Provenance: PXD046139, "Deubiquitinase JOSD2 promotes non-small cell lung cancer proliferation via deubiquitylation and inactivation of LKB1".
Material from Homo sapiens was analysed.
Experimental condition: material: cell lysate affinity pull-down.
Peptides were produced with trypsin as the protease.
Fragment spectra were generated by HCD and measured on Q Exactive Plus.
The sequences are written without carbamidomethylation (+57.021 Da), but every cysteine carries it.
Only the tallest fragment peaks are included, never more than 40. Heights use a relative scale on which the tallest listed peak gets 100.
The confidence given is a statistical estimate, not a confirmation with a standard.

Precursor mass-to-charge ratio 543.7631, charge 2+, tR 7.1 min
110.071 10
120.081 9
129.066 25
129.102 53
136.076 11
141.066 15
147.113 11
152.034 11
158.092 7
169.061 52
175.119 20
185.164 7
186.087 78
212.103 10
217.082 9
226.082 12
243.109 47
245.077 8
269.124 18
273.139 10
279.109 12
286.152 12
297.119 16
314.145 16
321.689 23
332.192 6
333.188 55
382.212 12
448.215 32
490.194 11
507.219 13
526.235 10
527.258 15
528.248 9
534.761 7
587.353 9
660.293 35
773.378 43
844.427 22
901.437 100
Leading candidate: GQGALDPN(+0.98)GTR (confident)
PTMs: deamidation on N8; Elemental formula: C43H71N15O18; Calculated monoisotopic mass: 1085.5102 Da; Precursor mass error: +1.4 ppm; Matched intensity: 66%; Bonds covered: 8 of 10; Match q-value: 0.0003; Observed mass: 1085.512 Da; Order not shown by the fragments: G1-Q2, G9-T10
Fragment annotation:
110.071 10 none
120.081 9 none
129.066 25 int(GA)
129.102 53 none
136.076 11 none
141.066 15 none
147.113 11 none
152.034 11 none
158.092 7 a2
169.061 52 b2-NH3
175.119 20 y1
185.164 7 none
186.087 78 b2
212.103 10 none
217.082 9 none
226.082 12 b3-NH3
243.109 47 b3
245.077 8 none
269.124 18 none
273.139 10 y5++
279.109 12 none
286.152 12 a4
297.119 16 b4-NH3
314.145 16 b4
321.689 23 none
332.192 6 none
333.188 55 y3
382.212 12 none
448.215 32 y4
490.194 11 none
507.219 13 none
526.235 10 none
527.258 15 y5-H2O
528.248 9 none
534.761 7 prec-H2O++
587.353 9 none
660.293 35 y6
773.378 43 y7
844.427 22 none
901.437 100 y9